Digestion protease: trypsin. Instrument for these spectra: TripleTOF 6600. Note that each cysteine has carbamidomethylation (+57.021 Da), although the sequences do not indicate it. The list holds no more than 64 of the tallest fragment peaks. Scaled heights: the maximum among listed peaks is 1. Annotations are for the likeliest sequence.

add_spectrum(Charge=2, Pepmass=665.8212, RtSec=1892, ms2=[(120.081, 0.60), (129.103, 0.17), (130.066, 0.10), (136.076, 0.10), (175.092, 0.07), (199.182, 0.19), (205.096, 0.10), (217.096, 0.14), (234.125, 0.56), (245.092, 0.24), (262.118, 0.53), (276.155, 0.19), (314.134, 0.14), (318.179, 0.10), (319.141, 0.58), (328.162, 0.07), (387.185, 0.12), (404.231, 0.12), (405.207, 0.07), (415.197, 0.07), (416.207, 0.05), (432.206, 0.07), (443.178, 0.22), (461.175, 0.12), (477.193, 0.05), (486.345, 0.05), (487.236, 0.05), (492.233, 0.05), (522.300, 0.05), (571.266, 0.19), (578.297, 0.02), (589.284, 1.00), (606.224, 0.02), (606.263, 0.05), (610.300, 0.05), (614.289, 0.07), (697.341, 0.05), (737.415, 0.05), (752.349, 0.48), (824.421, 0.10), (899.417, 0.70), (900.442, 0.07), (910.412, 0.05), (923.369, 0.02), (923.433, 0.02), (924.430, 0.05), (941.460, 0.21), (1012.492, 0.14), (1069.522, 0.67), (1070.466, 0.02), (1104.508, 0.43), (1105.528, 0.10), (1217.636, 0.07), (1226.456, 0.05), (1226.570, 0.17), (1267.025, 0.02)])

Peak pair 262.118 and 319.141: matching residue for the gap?
The residue mass of glycine (G) is 57.021, which matches the gap of 57.023.

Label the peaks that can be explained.
y2 +EK 276.155
y4 +SE 492.233
y5 +P 589.284
y6 +Y 752.349
y7 +F 899.417
y8 +L 1012.492
y9 +G 1069.522
b2 +NF 262.118
b3 +G 319.141
y1-H2O 129.103
y3-H2O 387.185
y5-H2O 571.266
b2-NH3 245.092
b4-NH3 415.197
a2 234.125
internal FG 205.096
internal PSE 314.134
internal FGL 318.179
internal PSEE 443.178
immonium F 120.081
immonium Y 136.076

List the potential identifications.
- NFGLFYPSEEK 0.99

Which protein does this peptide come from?
glucan endo-1,3-beta-D-glucosidase (LOC101514321, A0A1S2XLC5), residues 327 to 337.

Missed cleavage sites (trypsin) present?
Zero missed sites.

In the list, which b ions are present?
b2 and b3.